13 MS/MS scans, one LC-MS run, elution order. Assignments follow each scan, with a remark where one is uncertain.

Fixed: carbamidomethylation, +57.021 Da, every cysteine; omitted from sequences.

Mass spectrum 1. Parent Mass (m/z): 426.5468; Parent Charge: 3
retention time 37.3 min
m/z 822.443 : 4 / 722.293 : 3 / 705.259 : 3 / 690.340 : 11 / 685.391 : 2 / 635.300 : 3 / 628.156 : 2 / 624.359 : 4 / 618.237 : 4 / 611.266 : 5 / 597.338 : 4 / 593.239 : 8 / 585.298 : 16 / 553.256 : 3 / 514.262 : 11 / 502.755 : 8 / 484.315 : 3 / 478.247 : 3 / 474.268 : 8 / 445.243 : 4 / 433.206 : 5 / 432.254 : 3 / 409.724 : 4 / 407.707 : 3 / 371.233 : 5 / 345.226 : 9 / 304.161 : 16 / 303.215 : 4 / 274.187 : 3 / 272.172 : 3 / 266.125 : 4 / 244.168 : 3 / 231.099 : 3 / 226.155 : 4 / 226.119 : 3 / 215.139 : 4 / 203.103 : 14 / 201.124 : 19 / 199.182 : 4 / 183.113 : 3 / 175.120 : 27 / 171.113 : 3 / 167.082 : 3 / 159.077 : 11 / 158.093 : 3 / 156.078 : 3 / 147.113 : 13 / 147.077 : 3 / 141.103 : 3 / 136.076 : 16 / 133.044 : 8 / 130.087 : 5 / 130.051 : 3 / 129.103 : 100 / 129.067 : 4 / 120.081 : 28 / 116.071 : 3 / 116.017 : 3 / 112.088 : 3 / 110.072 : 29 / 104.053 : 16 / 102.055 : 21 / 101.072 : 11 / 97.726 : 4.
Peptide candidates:
- KLELSNCEER, 90%
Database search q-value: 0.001 | Source protein: Ubiquinol-cytochrome C reductase hinge domain-containing protein (NEMVEDRAFT_v1g243558, A7S8G0) | Order taken from the database: K1-E3, S5-N6
Peak assignments:
175.120 → y1
304.161 → y2
433.206 → y3
593.239 → y4
371.233 → b3
484.315 → b4
685.391 → b6
158.093 → y1-NH3
102.055 → immonium E
112.088 → immonium R-NH3
133.044 → immonium C(cam)

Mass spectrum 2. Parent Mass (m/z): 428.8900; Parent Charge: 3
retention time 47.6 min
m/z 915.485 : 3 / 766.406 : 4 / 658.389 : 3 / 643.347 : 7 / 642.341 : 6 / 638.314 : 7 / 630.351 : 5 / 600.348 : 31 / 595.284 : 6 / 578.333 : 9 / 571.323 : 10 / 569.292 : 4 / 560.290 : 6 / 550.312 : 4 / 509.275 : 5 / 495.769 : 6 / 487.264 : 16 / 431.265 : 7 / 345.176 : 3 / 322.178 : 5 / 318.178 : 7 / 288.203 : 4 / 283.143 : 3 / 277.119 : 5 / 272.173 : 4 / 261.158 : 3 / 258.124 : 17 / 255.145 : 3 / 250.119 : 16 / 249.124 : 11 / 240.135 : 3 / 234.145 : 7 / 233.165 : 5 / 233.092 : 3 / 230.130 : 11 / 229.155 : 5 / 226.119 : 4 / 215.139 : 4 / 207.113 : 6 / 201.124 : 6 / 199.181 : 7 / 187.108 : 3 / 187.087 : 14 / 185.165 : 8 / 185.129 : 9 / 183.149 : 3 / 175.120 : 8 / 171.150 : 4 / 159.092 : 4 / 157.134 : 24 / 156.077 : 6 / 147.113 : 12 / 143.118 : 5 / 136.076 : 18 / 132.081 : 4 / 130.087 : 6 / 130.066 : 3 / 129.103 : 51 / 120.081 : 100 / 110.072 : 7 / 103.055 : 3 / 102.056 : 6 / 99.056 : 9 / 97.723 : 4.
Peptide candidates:
- FEELKEFQSK, 95%
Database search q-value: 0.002 | Order taken from the database: E3-L4, F7-Q8
Peak assignments:
147.113 → y1
234.145 → y2
509.275 → y4
638.314 → y5
766.406 → y6
569.292 → y9^2
277.119 → b2
129.103 → y1-H2O
130.087 → y1-NH3
345.176 → y3-NH3
495.769 → y8-H2O^2
560.290 → y9-H2O^2
249.124 → a2
102.056 → immonium E
120.081 → immonium F

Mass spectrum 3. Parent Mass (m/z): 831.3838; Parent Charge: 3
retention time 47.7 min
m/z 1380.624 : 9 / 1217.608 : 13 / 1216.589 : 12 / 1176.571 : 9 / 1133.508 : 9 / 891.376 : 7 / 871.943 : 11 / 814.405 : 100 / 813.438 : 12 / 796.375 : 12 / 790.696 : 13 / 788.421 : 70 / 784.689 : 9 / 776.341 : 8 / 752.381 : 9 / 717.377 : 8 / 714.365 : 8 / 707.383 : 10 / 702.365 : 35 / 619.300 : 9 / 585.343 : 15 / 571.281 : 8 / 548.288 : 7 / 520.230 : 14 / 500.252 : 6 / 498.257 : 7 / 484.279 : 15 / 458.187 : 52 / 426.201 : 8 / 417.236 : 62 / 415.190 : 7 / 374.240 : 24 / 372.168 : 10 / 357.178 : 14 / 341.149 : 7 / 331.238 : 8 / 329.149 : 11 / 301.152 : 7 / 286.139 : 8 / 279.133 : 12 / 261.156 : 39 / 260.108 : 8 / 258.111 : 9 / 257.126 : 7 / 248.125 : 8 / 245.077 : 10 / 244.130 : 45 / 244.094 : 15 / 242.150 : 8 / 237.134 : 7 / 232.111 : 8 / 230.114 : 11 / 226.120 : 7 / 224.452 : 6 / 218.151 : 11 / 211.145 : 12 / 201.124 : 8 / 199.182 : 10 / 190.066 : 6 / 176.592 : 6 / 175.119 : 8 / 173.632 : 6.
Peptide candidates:
- NVDEM(+15.99)EETVDIAEEDLGTHSIK as its M+2 isotope, 40%
- none of these, 60%
Peak assignments:
484.279 → y4
585.343 → y5
500.252 → y9^2
714.365 → y13^2
814.405 → y15^2
329.149 → b3
458.187 → b4
301.152 → a3
286.139 → internal DLG

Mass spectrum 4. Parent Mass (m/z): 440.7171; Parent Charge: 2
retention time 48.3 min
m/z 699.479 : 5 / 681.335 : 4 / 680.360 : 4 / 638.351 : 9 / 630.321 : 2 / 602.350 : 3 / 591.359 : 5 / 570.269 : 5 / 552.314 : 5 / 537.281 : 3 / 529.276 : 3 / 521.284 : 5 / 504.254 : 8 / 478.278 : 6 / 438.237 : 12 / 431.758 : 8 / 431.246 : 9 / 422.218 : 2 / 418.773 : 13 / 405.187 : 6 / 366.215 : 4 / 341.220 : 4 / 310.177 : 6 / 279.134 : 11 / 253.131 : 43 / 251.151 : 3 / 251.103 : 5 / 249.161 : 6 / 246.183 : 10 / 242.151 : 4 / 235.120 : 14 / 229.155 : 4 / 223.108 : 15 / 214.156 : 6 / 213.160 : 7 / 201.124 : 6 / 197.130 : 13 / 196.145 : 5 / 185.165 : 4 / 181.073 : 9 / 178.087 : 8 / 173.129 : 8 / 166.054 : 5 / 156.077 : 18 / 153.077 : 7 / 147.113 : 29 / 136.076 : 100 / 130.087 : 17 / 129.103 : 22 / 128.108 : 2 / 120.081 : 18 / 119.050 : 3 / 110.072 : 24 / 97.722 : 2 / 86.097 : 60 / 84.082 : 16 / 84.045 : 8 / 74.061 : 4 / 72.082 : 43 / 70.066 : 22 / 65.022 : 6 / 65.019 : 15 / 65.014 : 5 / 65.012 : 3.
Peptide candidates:
- YSTYLPH, 70%
- none of these, 30%
Peak assignments:
156.077 → y1
253.131 → y2
366.215 → y3
529.276 → y4
630.321 → y5
251.103 → b2
235.120 → y2-H2O
223.108 → a2
70.066 → immonium P
74.061 → immonium T
86.097 → immonium L/I
110.072 → immonium H
136.076 → immonium Y

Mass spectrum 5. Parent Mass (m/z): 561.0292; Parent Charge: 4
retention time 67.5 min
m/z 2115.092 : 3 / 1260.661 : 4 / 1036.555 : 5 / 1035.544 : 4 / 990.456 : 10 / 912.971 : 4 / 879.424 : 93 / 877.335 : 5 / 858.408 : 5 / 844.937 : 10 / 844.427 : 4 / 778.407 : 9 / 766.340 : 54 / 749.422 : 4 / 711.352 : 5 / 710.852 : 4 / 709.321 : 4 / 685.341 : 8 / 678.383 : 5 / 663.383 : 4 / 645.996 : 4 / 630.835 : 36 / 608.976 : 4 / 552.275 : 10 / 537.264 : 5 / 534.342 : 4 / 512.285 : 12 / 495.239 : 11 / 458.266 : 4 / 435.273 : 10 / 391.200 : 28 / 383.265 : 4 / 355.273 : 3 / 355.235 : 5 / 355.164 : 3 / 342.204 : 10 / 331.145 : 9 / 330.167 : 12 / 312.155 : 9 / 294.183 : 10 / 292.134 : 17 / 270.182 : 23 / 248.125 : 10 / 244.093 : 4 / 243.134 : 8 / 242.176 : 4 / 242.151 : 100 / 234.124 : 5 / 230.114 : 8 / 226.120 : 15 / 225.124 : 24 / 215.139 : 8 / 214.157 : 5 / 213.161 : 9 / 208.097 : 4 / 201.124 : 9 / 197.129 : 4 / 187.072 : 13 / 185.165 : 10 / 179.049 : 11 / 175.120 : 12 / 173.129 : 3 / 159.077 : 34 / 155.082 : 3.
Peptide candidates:
- DATQHGPICPQEKDEVFIR as its M+1 isotope, 99%
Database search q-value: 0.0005 | Source protein: Carboxylesterase type B domain-containing protein (NEMVEDRAFT_v1g119959, A7SIV4) | Order taken from the database: D1-A2, T3-Q4, G6-I8, P10-Q11, E12-K13, F17-I18
Peak assignments:
175.120 → y1
435.273 → y3
534.342 → y4
663.383 → y5
778.407 → y6
1035.544 → y8
1260.661 → y10
630.835 → y10^2
710.852 → y11^2
844.427 → y14^2
912.971 → y15^2
608.976 → y15^3
685.341 → y17^3
187.072 → b2
159.077 → a2
711.352 → y11^2 M+1
1036.555 → y8 M+1

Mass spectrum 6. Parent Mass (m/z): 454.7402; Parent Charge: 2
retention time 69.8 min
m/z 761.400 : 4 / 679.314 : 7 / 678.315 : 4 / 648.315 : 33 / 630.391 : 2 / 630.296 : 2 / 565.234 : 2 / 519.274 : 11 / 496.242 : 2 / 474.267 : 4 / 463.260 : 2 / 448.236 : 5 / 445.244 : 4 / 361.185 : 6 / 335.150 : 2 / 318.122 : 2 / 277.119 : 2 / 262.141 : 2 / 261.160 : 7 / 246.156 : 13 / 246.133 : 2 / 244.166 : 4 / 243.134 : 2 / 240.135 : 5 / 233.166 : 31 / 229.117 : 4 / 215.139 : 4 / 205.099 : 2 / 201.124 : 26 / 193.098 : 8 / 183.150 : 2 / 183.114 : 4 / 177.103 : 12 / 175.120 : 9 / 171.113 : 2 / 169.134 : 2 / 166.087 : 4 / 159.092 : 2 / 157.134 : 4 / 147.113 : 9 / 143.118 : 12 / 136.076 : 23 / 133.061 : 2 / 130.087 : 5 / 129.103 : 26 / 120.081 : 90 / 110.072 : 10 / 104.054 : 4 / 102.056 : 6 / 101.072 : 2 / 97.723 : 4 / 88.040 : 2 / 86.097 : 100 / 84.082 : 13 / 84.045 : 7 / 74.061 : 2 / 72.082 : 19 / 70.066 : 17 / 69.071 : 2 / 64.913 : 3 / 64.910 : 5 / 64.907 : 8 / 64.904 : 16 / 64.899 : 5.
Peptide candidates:
- FLEAICR, 95%
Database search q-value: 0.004 | Source protein: UDP-N-acetylglucosamine diphosphorylase (NEMVEDRAFT_v1g85624, A7RL26) | Order taken from the database: none
Peak assignments:
175.120 → y1
335.150 → y2
448.236 → y3
519.274 → y4
648.315 → y5
761.400 → y6
261.160 → b2
318.122 → y2-NH3
233.166 → a2
215.139 → internal LE-CO
243.134 → internal LE
84.045 → immonium E-H2O
86.097 → immonium L/I
102.056 → immonium E
120.081 → immonium F

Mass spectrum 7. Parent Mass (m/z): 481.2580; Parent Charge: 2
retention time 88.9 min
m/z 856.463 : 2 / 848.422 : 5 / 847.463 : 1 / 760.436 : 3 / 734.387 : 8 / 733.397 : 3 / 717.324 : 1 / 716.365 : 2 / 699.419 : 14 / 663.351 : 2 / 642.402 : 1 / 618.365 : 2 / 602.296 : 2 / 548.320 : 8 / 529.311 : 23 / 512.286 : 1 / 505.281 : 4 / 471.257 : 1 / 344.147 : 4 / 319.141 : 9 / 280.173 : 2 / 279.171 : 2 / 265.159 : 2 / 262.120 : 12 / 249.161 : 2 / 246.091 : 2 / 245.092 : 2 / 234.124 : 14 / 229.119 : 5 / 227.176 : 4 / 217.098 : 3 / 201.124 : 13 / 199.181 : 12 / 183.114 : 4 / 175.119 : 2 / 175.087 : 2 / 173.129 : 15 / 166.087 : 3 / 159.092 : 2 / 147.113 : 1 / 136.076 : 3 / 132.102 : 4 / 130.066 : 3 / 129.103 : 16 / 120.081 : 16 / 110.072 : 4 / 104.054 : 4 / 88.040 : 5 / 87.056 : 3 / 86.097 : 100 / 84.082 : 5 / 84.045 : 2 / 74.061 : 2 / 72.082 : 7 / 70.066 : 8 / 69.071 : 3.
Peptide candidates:
- IDDLKNML, 80%
- none of these, 20%
Peak assignments:
132.102 → y1
505.281 → y4
618.365 → y5
733.397 → y6
848.422 → y7
229.119 → b2
344.147 → b3
716.365 → y6-NH3
201.124 → a2
471.257 → internal DLKN
84.082 → immonium K-NH3
86.097 → immonium L/I
87.056 → immonium N
88.040 → immonium D
104.054 → immonium M

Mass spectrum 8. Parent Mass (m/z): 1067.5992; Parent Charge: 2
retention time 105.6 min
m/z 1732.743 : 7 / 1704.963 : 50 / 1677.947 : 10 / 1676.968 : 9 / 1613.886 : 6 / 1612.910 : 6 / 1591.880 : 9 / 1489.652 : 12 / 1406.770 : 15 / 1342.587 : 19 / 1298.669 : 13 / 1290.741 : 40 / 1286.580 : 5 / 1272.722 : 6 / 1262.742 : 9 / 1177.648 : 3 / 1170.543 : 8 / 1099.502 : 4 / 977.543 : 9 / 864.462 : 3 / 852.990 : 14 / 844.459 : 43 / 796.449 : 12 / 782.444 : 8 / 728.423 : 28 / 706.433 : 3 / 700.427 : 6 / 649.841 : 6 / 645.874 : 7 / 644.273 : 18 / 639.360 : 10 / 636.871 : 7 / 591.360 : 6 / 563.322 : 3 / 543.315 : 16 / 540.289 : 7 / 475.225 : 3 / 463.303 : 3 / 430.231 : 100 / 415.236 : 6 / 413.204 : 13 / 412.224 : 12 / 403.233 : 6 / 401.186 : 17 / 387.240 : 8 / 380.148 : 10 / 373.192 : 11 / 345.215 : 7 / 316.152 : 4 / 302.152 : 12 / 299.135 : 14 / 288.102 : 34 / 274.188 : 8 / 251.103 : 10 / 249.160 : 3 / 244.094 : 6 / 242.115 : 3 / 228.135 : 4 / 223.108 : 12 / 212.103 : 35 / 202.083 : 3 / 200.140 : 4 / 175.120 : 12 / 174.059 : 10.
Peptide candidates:
- VILHQHPPGPTIPGFLPNSL, 90%
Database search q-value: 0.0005 | Source protein: Failed axon connections homolog (NEMVEDRAFT_v1g98829, A7RZI7) | Order taken from the database: V1-H4, P7-T11, P13-F15, P17-L20
Peak assignments:
430.231 → y4
543.315 → y5
844.459 → y8
1406.770 → y14
463.303 → b4
591.360 → b5
728.423 → b6
1177.648 → b11
1290.741 → b12
645.874 → b12^2
1591.880 → b15
796.449 → b15^2
1704.963 → b16
852.990 → b16^2
316.152 → y3-NH3
412.224 → y4-H2O
413.204 → y4-NH3
1272.722 → b12-H2O
636.871 → b12-H2O^2
700.427 → a6
1262.742 → a12
1676.968 → a16
202.083 → internal NS
212.103 → internal PN
299.135 → internal PNS
302.152 → internal PGF
415.236 → internal IPGF
563.322 → internal PPGPTI

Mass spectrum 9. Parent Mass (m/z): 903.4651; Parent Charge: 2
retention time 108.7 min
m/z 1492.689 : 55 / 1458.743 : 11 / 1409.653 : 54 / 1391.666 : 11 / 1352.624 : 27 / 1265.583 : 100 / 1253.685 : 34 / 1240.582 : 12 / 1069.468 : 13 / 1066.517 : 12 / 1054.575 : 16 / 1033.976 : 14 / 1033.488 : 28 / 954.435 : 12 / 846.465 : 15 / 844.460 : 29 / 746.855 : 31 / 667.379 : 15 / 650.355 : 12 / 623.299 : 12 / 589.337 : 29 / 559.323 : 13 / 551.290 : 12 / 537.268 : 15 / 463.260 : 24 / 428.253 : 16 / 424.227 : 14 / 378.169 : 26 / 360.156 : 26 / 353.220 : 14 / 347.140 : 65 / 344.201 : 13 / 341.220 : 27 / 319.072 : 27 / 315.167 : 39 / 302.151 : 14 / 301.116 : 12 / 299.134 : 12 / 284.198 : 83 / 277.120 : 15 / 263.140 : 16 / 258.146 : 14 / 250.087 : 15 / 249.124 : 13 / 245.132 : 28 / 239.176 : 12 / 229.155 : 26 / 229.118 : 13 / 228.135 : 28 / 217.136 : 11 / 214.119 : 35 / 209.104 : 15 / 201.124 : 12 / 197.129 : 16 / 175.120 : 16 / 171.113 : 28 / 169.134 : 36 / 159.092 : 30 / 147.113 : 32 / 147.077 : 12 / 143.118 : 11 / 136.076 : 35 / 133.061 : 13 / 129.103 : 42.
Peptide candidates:
- LGIIGSPVDATNMQDFK, 99%
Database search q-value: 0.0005 | Order taken from the database: L1-G2, P7-V8, A10-M13, Q14-F16
Peak assignments:
147.113 → y1
537.268 → y4
954.435 → y8
1069.468 → y9
1265.583 → y11
1352.624 → y12
1409.653 → y13
171.113 → b2
284.198 → b3
129.103 → y1-H2O
143.118 → a2
258.146 → internal IGS
341.220 → internal GIIG
347.140 → internal TNM

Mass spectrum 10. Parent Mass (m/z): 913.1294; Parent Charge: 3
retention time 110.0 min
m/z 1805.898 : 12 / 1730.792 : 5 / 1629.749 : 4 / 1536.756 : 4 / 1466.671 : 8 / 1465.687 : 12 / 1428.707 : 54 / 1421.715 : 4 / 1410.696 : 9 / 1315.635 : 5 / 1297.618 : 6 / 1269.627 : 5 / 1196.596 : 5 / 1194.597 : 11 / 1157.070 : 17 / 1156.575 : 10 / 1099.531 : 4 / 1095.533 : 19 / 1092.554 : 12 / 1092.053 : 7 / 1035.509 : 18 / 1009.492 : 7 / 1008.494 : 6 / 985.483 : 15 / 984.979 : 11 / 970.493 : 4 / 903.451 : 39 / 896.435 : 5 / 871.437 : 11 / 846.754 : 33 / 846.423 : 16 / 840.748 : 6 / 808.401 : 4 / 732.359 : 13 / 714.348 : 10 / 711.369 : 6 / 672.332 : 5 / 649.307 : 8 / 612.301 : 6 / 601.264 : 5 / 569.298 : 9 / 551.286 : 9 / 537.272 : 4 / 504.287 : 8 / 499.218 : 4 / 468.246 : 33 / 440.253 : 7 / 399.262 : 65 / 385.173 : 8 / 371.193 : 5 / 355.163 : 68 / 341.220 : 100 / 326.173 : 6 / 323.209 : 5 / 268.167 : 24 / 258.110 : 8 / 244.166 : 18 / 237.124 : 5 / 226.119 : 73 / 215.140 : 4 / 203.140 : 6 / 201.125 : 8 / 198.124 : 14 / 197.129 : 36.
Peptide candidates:
- SIPQEITYPTADNLVSHGYFYPPK, 99%
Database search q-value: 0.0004 | Source protein: Peptidase S9 prolyl oligopeptidase catalytic domain-containing protein (NEMVEDRAFT_v1g163628, A7RWV1) | Order taken from the database: S1-I2, P3-Q4, P9-A11, N13-L14, G18-F20, P23-K24
Peak assignments:
244.166 → y2
341.220 → y3
504.287 → y4
871.437 → y7
1008.494 → y8
1095.533 → y9
1194.597 → y10
1421.715 → y12
711.369 → y12^2
1536.756 → y13
1805.898 → y16
903.451 → y16^2
984.979 → y17^2
1035.509 → y18^2
1092.053 → y19^2
1156.575 → y20^2
201.125 → b2
323.209 → y3-H2O
846.423 → y15-NH3^2
537.272 → b5-H2O
355.163 → internal PQE
371.193 → internal QEI
385.173 → internal PTAD
468.246 → internal IPQE
499.218 → internal PTADN
569.298 → internal PQEIT
612.301 → internal PTADNL
732.359 → internal PQEITY
985.483 → y17^2 M+1
1009.492 → y8 M+1
1092.554 → y19^2 M+1
1157.070 → y20^2 M+1

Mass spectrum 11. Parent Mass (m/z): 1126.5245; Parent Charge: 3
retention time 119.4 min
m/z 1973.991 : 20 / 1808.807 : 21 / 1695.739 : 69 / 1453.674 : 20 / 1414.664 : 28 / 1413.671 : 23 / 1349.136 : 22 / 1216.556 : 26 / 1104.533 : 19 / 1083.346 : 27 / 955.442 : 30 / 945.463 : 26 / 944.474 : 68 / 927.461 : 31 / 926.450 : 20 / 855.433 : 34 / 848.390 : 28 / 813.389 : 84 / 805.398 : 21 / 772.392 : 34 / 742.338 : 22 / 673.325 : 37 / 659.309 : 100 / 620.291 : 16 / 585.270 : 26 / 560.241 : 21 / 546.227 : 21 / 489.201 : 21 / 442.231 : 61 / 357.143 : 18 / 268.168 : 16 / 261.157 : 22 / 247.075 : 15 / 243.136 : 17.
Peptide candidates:
- KGPLNGDMPSGDMLGPLPDNWEVAYTETNEK as its M+2 isotope, 80%
- none of these, 20%
Peak assignments:
620.291 → y5
955.442 → y8
742.338 → y12^2
1695.739 → y14
848.390 → y14^2
1808.807 → y15
813.389 → b8
585.270 → b12^2
1413.671 → b14
268.168 → internal GPL
357.143 → internal PSGD
1414.664 → b14 M+1

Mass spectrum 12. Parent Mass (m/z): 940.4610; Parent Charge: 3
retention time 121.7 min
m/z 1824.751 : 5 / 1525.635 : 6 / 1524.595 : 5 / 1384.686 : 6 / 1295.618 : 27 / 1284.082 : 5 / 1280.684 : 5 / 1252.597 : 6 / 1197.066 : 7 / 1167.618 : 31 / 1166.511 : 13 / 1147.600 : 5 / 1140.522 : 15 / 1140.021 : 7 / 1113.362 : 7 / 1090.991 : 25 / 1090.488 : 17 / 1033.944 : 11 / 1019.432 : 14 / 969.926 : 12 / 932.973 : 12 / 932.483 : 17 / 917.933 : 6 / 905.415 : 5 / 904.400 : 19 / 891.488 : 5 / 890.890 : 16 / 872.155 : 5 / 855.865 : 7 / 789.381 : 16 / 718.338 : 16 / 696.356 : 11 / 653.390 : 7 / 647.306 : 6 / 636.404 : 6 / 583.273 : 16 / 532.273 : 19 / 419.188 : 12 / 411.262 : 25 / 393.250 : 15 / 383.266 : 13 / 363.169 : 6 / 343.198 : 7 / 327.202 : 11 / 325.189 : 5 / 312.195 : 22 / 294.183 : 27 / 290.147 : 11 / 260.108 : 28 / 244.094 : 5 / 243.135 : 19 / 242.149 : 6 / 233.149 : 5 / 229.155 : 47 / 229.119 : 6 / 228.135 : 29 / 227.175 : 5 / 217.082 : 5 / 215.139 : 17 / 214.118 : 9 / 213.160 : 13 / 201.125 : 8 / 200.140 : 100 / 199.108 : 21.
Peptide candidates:
- NLPTLVLEIDGKDQDFDDAADIEDR as its M+2 isotope, 99%
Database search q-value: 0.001 | Source protein: GST C-terminal domain-containing protein (NEMVEDRAFT_v1g247826, A7SWL2) | Order taken from the database: N1-L2, T4-L5, E8-I9, D10-K12, D13-D15, D24-R25
Peak assignments:
290.147 → y2
419.188 → y3
532.273 → y4
647.306 → y5
718.338 → y6
789.381 → y7
904.400 → y8
1019.432 → y9
1166.511 → y10
1524.595 → y13
1824.751 → y16
1033.944 → y18^2
1090.488 → y19^2
1140.021 → y20^2
1295.618 → y23^2
228.135 → b2
325.189 → b3
200.140 → a2
294.183 → internal LPT-H2O
312.195 → internal LPT
411.262 → internal PTLV
653.390 → internal PTLVLE
1090.991 → y19^2 M+1
1140.522 → y20^2 M+1

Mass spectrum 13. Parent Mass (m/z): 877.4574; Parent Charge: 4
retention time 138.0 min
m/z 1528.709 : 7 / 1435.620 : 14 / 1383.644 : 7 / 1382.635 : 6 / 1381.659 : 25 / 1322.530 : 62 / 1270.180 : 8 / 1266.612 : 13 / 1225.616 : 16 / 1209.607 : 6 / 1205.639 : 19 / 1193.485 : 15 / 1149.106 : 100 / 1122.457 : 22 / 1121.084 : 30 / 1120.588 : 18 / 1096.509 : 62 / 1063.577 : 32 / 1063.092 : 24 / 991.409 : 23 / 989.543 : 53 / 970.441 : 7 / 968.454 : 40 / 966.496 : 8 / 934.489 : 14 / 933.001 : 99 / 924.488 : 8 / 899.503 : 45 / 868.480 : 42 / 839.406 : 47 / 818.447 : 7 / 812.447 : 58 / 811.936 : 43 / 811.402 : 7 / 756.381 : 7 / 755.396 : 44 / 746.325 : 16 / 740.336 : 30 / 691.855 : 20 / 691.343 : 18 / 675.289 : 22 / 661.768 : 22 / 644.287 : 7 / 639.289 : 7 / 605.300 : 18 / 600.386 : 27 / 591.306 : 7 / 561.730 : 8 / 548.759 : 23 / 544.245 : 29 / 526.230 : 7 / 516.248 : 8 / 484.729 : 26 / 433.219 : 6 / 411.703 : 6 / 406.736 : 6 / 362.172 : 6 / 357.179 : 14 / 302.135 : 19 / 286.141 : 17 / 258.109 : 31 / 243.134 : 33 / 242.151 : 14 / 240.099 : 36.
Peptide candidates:
- FRDGYTVEQLGDFIELLQRPNDSPDVAAALR as its M+1 isotope, 99%
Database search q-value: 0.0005 | Source protein: VWFA domain-containing protein (NEMVEDRAFT_v1g207953, A7S7E3) | Order taken from the database: F1-Y5, Q18-R19, P20-D22, P24-D25, V26-R31
Peak assignments:
600.386 → y6
406.736 → y8^2
899.503 → y9
1225.616 → y12
755.396 → y14^2
811.936 → y15^2
868.480 → y16^2
933.001 → y17^2
989.543 → y18^2
1120.588 → y20^2
1149.106 → y21^2
1205.639 → y22^2
639.289 → b5
740.336 → b6
839.406 → b7
968.454 → b8
484.729 → b8^2
1096.509 → b9
548.759 → b9^2
1209.607 → b10
605.300 → b10^2
1266.612 → b11
1381.659 → b12
1528.709 → b13
924.488 → y17-NH3^2
240.099 → internal EQ-H2O
242.151 → internal QL
243.134 → internal IE
258.109 → internal EQ
286.141 → internal LGD
357.179 → internal VEQ
1121.084 → y20^2 M+1

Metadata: This sample is of Nematostella vectensis origin. Sample conditions: material: whole polyps (3 females pooled); strain: North Carolina population; treatment: control (20 °C, normal conditions). The digesting enzyme was trypsin. MS instrument: Q Exactive | fragmentation: HCD.